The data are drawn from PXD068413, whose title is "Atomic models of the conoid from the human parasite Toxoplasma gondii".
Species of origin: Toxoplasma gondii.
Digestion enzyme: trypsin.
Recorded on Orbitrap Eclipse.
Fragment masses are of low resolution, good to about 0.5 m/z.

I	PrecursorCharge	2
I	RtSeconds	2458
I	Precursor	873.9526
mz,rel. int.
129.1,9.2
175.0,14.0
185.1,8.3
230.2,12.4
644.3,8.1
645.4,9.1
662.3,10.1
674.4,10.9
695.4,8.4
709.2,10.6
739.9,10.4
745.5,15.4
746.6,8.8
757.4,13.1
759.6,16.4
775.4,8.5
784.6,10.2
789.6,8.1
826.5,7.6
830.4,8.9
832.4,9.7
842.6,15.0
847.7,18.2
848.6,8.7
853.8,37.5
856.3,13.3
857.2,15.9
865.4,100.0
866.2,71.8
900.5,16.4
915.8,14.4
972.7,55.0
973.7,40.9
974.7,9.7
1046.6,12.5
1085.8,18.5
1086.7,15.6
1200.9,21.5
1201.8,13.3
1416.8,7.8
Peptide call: QTTSEDIGGLASVANKR (0.99)
Modified residues: none
Molecular formula: C71H123N23O28
Calculated mass: 1745.8908 Da
Precursor error: -0.1 ppm
Protein match: fructose-bisphosphatase (TGME49_205380, A0A125YRB2)
Species: Toxoplasma gondii
Neutral mass: 1745.891 Da
Residues whose order the peaks leave open: Q1-T2, S4-E5, G9-L10, S12-K16
Peak labels:
ion	m/z
y(1)	175.0
b(2)	230.2
b(6)-H2O	644.3
b(6)-NH3	645.4
b(6)	662.3
y(6)	674.4
y(14) 2+	709.2
y(7)	745.5
y(7) isotope	746.6
b(7)-H2O	757.4
y(15) 2+	759.6
b(7)	775.4
b(8)	832.4
parent-H2O 2+	865.4
y(9)	915.8
y(10)	972.7
y(10) isotope	973.7
y(11)	1085.8
y(11) isotope	1086.7
y(12)	1200.9
y(12) isotope	1201.8